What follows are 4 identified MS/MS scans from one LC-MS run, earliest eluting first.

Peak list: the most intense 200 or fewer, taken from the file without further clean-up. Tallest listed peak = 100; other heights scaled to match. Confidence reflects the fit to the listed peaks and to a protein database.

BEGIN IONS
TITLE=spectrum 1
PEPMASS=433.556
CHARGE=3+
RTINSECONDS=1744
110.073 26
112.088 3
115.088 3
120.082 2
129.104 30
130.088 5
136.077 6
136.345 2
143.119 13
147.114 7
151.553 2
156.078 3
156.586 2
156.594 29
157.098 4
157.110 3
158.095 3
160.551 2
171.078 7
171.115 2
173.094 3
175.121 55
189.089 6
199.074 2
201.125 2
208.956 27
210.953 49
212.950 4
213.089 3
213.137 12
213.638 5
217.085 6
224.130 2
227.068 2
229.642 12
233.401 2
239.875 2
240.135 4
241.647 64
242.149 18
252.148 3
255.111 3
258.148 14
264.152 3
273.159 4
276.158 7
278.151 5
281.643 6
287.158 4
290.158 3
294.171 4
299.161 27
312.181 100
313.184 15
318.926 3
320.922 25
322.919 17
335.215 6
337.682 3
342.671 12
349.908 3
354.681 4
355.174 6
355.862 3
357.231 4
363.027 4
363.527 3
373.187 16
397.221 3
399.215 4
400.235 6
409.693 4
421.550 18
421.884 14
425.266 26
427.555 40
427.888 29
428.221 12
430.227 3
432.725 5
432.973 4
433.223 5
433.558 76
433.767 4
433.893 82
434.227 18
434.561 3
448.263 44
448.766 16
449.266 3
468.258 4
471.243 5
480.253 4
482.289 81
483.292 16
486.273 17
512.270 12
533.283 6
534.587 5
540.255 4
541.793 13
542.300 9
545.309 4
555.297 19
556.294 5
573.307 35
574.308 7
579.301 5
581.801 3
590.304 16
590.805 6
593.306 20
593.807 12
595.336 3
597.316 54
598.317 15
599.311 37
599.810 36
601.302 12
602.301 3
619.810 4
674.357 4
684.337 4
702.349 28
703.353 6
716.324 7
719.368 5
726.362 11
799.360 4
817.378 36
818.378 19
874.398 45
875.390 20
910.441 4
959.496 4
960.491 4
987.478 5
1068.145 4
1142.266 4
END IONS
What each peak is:
Imm-H 110.073
Imm-R-NH3 112.088
internal-GL-CO 143.119
y2²⁺ 156.594
y2²⁺ isotope 157.098
y1-H2O 157.110
y1-NH3 158.095
internal-GL 171.115
y1 175.121
a2 189.089
b2-H2O 199.074
internal-LS 201.125
y3²⁺ 213.137
y3²⁺ isotope 213.638
b2 217.085
y4²⁺ 241.647
y4²⁺ isotope 242.149
b5-H2O²⁺ 278.151
b5²⁺ 287.158
y5-H2O²⁺ 290.158
y2-H2O 294.171
y5²⁺ 299.161
y2 312.181
y2 isotope 313.184
b6-H2O²⁺ 342.671
y6-H2O²⁺ 354.681
b3-H2O 355.174
internal-SRL 357.231
b3 373.187
y3 425.266
p-H2O³⁺ 427.555
p-H2O³⁺ isotope 427.888
p-H2O³⁺ 2nd isotope 428.221
p³⁺ 433.558
p³⁺ isotope 433.893
p³⁺ 2nd isotope 434.227
p³⁺ 3rd isotope 434.561
b4-H2O 468.258
y4 482.289
y4 isotope 483.292
b4 486.273
y9-NH3²⁺ 533.283
y9²⁺ 541.793
a5 545.309
b5-H2O 555.297
b5 573.307
b5 isotope 574.308
y5-H2O 579.301
y5 597.316
y5 isotope 598.317
a6 674.357
b6-H2O 684.337
b6 702.349
b6 isotope 703.353
y6 726.362
b7-H2O 799.360
b7 817.378
b7 isotope 818.378
b8 874.398
a9 959.496
a9 isotope 960.491
b9 987.478
Best candidate: Q(deam)SRLSEDGLHR
Probability correct: 0.99
Alternative assignments: nothing close
Species: Homo sapiens
Residues whose order the peaks leave open: Q1-S2

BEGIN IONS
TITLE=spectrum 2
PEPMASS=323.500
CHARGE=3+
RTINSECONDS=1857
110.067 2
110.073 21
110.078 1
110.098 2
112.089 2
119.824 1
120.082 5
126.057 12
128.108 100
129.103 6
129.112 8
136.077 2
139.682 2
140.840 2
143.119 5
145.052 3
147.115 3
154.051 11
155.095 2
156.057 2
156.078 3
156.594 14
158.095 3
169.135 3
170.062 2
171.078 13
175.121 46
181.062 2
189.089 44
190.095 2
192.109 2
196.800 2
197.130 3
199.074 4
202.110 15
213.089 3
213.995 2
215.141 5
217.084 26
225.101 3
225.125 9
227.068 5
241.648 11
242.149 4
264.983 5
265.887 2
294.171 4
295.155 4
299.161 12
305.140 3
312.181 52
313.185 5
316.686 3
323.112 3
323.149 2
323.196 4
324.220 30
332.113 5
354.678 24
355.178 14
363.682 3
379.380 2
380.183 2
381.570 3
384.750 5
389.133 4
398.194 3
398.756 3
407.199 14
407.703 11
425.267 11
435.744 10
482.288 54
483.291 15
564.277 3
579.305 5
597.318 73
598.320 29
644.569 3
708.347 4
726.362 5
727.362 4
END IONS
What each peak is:
Imm-H 110.073
Imm-R-NH3 112.089
a1 128.108
a1 isotope 129.112
y2²⁺ 156.594
y1-NH3 158.095
y1 175.121
internal-SE-CO 189.089
internal-SE-H2O 199.074
a2 215.141
internal-SE 217.084
b2-H2O 225.125
y4²⁺ 241.648
y4²⁺ isotope 242.149
y2-H2O 294.171
y2-NH3 295.155
y5²⁺ 299.161
y2 312.181
y2 isotope 313.185
internal-SED 332.113
y6-H2O²⁺ 354.678
y6-H2O²⁺ isotope 355.178
y6²⁺ 363.682
internal-SEDG 389.133
y7-H2O²⁺ 398.194
y7²⁺ 407.199
y7²⁺ isotope 407.703
y3 425.267
y4 482.288
y4 isotope 483.291
y5-H2O 579.305
y5 597.318
y5 isotope 598.320
y6-H2O 708.347
y6 726.362
y6 isotope 727.362
Best candidate: (ac)-LSEDGLHR
Probability correct: 0.99
Alternative assignments: nothing close
Species: Homo sapiens
Residues whose order the peaks leave open: none

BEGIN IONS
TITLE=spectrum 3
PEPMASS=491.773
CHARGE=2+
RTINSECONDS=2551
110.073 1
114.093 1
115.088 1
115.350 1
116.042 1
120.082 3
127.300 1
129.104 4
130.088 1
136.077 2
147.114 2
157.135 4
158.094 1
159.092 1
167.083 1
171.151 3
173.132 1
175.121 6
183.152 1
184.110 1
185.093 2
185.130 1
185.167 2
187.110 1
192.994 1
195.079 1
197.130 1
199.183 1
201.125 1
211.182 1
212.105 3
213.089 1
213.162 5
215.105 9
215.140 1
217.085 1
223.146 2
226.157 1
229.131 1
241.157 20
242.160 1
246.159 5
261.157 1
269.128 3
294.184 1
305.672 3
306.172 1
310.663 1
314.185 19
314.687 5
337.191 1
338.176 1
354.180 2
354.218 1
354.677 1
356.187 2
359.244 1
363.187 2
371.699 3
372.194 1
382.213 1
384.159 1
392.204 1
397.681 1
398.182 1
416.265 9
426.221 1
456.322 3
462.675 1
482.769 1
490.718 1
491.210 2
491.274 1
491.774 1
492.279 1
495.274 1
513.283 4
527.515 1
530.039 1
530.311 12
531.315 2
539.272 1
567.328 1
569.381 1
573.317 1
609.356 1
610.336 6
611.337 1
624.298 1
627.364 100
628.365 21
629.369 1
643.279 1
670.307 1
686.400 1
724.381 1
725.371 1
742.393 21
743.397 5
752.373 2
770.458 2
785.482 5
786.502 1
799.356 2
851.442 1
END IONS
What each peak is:
a1 114.093
internal-LA-CO 157.135
y1-NH3 158.094
y1 175.121
internal-PN-CO 184.110
internal-DP-CO 185.093
internal-LA 185.130
internal-VD-CO 187.110
internal-PN 212.105
internal-DP 213.089
a2 213.162
internal-VD 215.105
b2-H2O 223.146
y2-NH3 229.131
b2 241.157
b2 isotope 242.160
y2 246.159
internal-PNG 269.128
y6-NH3²⁺ 305.672
y6-NH3²⁺ isotope 306.172
y6²⁺ 314.185
y6²⁺ isotope 314.687
b3-H2O 338.176
b3 356.187
y3 359.244
y7-NH3²⁺ 363.187
y7²⁺ 371.699
internal-PNGL 382.213
y4 416.265
p-H2O²⁺ 482.769
p²⁺ 491.774
p²⁺ isotope 492.279
y5-NH3 513.283
y5 530.311
y5 isotope 531.315
y6-NH3 610.336
y6-NH3 isotope 611.337
y6 627.364
y6 isotope 628.365
y6 2nd isotope 629.369
y7-H2O 724.381
y7-NH3 725.371
y7 742.393
y7 isotope 743.397
Best candidate: (ac)-VVDPNGLAR
Probability correct: 0.99
Alternative assignments: nothing close
Species: Homo sapiens
Residues whose order the peaks leave open: V1-V2

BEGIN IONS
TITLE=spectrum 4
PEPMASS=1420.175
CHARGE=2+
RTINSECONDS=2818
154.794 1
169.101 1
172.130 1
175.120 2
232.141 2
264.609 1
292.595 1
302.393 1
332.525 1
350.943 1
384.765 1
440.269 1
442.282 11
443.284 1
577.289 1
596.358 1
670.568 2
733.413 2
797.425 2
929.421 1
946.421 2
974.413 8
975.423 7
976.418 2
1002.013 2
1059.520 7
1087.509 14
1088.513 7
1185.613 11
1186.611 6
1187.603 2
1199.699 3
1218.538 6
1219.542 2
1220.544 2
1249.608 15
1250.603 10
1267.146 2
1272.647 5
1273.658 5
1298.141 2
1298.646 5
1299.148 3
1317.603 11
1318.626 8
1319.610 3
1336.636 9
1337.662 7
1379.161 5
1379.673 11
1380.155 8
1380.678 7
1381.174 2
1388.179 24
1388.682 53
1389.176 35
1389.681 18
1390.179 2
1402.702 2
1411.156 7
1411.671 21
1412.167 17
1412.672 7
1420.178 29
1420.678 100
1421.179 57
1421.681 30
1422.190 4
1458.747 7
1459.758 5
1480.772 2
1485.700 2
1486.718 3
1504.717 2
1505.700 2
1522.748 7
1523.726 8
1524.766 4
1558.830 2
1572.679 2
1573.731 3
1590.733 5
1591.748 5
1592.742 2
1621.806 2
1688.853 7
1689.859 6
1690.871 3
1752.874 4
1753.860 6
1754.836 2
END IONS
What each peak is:
y1 175.120
y2 232.141
y4 442.282
y4 isotope 443.284
y6-CH4SO 596.358
y7-CH4SO 733.413
y7 797.425
a8 946.421
b8 974.413
b8 isotope 975.423
y18²⁺ 1002.013
b9 1087.509
b9 isotope 1088.513
y11-CH4SO 1185.613
y11-CH4SO isotope 1186.611
b10 1218.538
b10 isotope 1219.542
b10 2nd isotope 1220.544
y11 1249.608
y11 isotope 1250.603
y12-CH4SO 1272.647
y12-CH4SO isotope 1273.658
y23²⁺ 1298.141
y23²⁺ isotope 1298.646
y23²⁺ 2nd isotope 1299.148
b11 1317.603
y12-H2O 1318.626
y12-NH3 1319.610
y12 1336.636
p-CH4SO²⁺ 1388.179
p-CH4SO²⁺ isotope 1388.682
p-CH4SO²⁺ 2nd isotope 1389.176
p-CH4SO²⁺ 3rd isotope 1389.681
p-H2O²⁺ 1411.156
p-NH3²⁺ 1411.671
p-NH3²⁺ isotope 1412.167
p-NH3²⁺ 2nd isotope 1412.672
p²⁺ 1420.178
y14-CH4SO 1458.747
y14-CH4SO isotope 1459.758
b13-H2O 1485.700
y14-H2O 1504.717
y14-NH3 1505.700
y14 1522.748
b14-NH3 1573.731
b14 1590.733
b14 isotope 1591.748
b14 2nd isotope 1592.742
y15 1621.806
y16-CH4SO 1688.853
y16-CH4SO isotope 1689.859
y16-CH4SO 2nd isotope 1690.871
y16 1752.874
Best candidate: EDLAYMNHIMVSVSPPEEHAM(ox)PIGR
Probability correct: 0.90
Alternative assignments: nothing close
Species: Homo sapiens
Residues whose order the peaks leave open: E1-D2, L3-N7, S12-V13, P15-E18, H19-M21, P22-I23

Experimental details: The origin of the sample is Homo sapiens. Cleavage enzyme: trypsin. Which fragmentation method? HCD.